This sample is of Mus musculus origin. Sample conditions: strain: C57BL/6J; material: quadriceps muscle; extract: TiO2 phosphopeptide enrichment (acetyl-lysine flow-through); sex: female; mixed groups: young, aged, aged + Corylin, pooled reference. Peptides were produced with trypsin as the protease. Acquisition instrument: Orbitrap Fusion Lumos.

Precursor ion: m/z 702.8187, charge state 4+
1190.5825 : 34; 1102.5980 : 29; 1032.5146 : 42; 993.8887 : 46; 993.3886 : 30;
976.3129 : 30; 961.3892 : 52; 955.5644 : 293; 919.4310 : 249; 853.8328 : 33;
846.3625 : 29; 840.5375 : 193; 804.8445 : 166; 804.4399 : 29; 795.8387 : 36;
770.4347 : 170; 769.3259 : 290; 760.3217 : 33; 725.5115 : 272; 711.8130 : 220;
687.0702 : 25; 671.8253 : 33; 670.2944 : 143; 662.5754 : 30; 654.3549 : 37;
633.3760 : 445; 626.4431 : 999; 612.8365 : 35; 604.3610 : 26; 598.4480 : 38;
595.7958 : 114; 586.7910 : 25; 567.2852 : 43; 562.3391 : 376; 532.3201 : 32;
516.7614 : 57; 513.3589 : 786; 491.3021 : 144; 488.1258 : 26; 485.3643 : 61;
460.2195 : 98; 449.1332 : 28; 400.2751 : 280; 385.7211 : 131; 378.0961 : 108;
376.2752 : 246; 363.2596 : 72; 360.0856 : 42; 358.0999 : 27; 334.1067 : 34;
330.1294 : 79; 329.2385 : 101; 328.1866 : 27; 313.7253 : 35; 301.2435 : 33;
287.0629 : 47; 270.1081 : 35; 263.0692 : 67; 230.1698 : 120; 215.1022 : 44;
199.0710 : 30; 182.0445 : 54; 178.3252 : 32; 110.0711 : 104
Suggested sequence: (tmt)-VAILVDDM(ox)ADT(ph)C(mmts)GTIC(mmts)HAADK(tmt)
Reliability: almost certain, 99%
Chemical formula: C107[13C]8H193N26[15N]2O40PS5
Theoretical neutral mass: 2807.2479 Da
Bond coverage: 18 of 20
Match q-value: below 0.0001
Precursor neutral mass: 2807.246 Da
Order not shown by the fragments: A9-T11
Explained peaks: {"110.0711": "imm H", "215.1022": "int(VD)", "230.1698": "cleaved tag", "263.0692": "int(DM(ox))", "287.0629": "int(C(mmts)H)", "301.2435": "a1", "328.1866": "int(LVD)", "329.2385": "b1", "330.1294": "int(VDD)", "334.1067": "int(DM(ox)A)", "358.0999": "int(C(mmts)HA)", "376.2752": "y1", "378.0961": "int(DDM(ox))", "385.7211": "y5^2", "400.2751": "b2", "449.1332": "int(DDM(ox)A)", "460.2195": "y6^2", "485.3643": "a3", "491.3021": "y2", "513.3589": "b3", "516.7614": "y7^2", "562.3391": "y3", "567.2852": "y8^2", "586.7910": "y9-18^2", "595.7958": "y9^2", "598.4480": "a4", "626.4431": "b4", "633.3760": "y4", "670.2944": "y10^2", "711.8130": "y11-98^2", "725.5115": "b5", "769.3259": "y12-98^2", "770.4347": "y5", "804.8445": "y13-98^2", "840.5375": "b6", "853.8328": "y13^2", "919.4310": "y6", "955.5644": "b7", "993.3886": "y16-98^2", "993.8887": "y16-98^2 13C", "1032.5146": "y7", "1102.5980": "b8", "1190.5825": "y9"}